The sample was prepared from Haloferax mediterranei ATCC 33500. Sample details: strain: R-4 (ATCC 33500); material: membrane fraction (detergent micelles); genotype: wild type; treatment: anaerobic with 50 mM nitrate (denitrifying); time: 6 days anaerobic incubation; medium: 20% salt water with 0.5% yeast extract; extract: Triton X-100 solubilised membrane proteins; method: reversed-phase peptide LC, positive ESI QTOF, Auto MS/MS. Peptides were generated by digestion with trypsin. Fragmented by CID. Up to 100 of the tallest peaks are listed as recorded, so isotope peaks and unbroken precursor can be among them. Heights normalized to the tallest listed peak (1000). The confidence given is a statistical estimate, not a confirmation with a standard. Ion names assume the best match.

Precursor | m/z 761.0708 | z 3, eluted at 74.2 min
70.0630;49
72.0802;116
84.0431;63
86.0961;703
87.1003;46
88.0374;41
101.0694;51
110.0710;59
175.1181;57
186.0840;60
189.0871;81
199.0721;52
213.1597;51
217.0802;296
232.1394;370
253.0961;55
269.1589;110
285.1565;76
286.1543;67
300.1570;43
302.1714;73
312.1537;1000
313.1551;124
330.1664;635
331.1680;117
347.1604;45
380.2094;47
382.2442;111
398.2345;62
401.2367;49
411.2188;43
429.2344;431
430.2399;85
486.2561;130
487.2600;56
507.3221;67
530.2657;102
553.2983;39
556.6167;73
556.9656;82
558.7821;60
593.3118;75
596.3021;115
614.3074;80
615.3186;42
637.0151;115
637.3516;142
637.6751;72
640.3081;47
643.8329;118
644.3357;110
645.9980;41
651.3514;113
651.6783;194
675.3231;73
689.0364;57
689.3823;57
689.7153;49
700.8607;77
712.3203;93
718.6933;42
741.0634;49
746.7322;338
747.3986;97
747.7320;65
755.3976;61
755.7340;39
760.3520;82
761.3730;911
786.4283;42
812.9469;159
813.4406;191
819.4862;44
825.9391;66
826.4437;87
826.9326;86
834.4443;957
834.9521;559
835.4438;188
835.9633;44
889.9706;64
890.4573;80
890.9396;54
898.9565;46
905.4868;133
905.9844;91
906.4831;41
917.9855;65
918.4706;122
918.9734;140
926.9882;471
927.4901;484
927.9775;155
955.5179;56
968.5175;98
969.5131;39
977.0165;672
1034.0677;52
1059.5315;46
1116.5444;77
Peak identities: 175.1181 -> y1; 232.1394 -> y2; 712.3203 -> y6; 1059.5315 -> y9; 530.2657 -> y9++; 1116.5444 -> y10; 558.7821 -> y10++; 615.3186 -> y11++; 643.8329 -> y12++; 834.4443 -> y15++; 926.9882 -> y17++; 217.0802 -> b2; 330.1664 -> b3; 429.2344 -> b4; 486.2561 -> b5; 614.3074 -> b6; 825.9391 -> y15-NH3++; 889.9706 -> y16-NH3++; 917.9855 -> y17-H2O++; 918.4706 -> y17-NH3++; 199.0721 -> b2-H2O; 312.1537 -> b3-H2O; 411.2188 -> b4-H2O; 596.3021 -> b6-H2O; 651.3514 -> b13-H2O++; 189.0871 -> a2; 302.1714 -> a3; 401.2367 -> a4; 755.3976 -> precursor-NH3+++; 213.1597 -> int IV; 269.1589 -> int PK(carb); 285.1565 -> int VGQ; 382.2442 -> int PK(carb)L; 70.0630 -> imm. P; 72.0802 -> imm. V; 84.0431 -> imm. Q-NH3; 86.0961 -> imm. L/I; 110.0710 -> imm. H; 87.1003 -> imm. L/I M+1; 313.1551 -> b3-H2O M+1; 331.1680 -> b3 M+1; 430.2399 -> b4 M+1; 487.2600 -> b5 M+1; 644.3357 -> y12++ M+1; 755.7340 -> precursor-NH3+++ M+1; 826.4437 -> y15-NH3++ M+1; 834.9521 -> y15++ M+1; 918.9734 -> y17-NH3++ M+1; 927.4901 -> y17++ M+1
Shortlist:
#1 DTIVGQPK(carb)LGLGPLHTTYDGR (90%)
Modifications: carbamylation on K8 | Calculated mass: 2280.1862 Da | Mass error: +1.9 ppm | Intensity explained: 62% | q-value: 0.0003 | Taxon: Haloferax mediterranei